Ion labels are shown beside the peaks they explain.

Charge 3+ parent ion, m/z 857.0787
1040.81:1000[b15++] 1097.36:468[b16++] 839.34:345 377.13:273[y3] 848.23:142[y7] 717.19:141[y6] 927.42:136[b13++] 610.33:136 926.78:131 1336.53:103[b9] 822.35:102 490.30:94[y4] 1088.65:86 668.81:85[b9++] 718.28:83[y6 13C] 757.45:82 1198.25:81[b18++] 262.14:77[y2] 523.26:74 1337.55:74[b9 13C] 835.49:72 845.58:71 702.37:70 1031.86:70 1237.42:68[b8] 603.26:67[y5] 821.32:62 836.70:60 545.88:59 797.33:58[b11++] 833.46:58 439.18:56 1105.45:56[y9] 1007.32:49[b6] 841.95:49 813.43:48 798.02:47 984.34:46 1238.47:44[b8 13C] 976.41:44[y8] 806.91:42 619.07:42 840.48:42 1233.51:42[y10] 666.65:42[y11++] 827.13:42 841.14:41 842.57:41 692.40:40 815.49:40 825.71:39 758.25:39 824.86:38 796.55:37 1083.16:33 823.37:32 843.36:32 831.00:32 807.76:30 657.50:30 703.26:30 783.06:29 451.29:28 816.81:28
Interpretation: [+304.2071]-LSEDEETEVQEQMNLLN[+0.9840]SR
Probability: 95%
Modified residues: a TMTpro tag on the N-terminus and deamidation on N17
Molecular formula: C99[13C]7H174N26[15N]2O43S
Precursor error: -1.7 ppm
Bond coverage: 12 of 18
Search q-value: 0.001

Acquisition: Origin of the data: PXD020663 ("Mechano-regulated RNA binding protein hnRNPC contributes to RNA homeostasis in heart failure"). The sample material stems from Homo sapiens. Peptides were generated by digestion with trypsin. How were the spectra acquired? On Orbitrap Fusion Lumos, using CID. Fragment m/z values are accurate only to about 0.5.